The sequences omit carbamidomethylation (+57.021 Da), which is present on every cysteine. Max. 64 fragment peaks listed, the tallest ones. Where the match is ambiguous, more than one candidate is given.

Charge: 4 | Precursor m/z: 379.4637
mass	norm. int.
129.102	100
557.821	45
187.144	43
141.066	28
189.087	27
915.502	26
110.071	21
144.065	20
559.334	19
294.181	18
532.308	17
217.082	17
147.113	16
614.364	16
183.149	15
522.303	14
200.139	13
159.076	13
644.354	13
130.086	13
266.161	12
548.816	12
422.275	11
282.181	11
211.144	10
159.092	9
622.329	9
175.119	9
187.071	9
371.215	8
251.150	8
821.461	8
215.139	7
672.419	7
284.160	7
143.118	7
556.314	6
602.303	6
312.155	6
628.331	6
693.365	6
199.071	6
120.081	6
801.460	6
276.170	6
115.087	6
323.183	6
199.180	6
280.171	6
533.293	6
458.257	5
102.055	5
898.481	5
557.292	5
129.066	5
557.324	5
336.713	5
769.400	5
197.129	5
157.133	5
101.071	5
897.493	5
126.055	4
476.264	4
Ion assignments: 102.055 -> Imm-E | 110.071 -> Imm-H | 120.081 -> Imm-F | 129.102 -> y1-H2O | 130.086 -> y1-NH3 | 147.113 -> y1 | 159.076 -> a2 | 187.071 -> b2 | 276.170 -> y2-H2O | 280.171 -> y4²⁺ | 294.181 -> y2 | 336.713 -> y5²⁺ | 422.275 -> y3 | 458.257 -> y7²⁺ | 522.303 -> y8²⁺ | 548.816 -> y9-H2O²⁺ | 557.821 -> y9²⁺ | 559.334 -> y4 | 614.364 -> y10²⁺ | 672.419 -> y5 | 801.460 -> y6 | 897.493 -> y7-H2O | 898.481 -> y7-NH3 | 915.502 -> y7
Proposed sequence: ADTIAKNELHKFK
Reliability: firm
Other possibilities: none
Elemental formula: C68H111N19O20
Precursor mass error: +0.3 ppm
Backbone bonds with an ion: 11 of 12
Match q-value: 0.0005
Species: Homo sapiens
Order not fixed by the main ion series: A1-D2

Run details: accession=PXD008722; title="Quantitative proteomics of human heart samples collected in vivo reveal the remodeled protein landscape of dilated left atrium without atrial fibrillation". The sample was taken from Homo sapiens. Recorded for this sample: material: right atrium biopsy; clinical group: mitral valve regurgitation; fraction: 10. For digestion, trypsin was used. For these measurements the instrument was Q Exactive and fragmentation was done by HCD.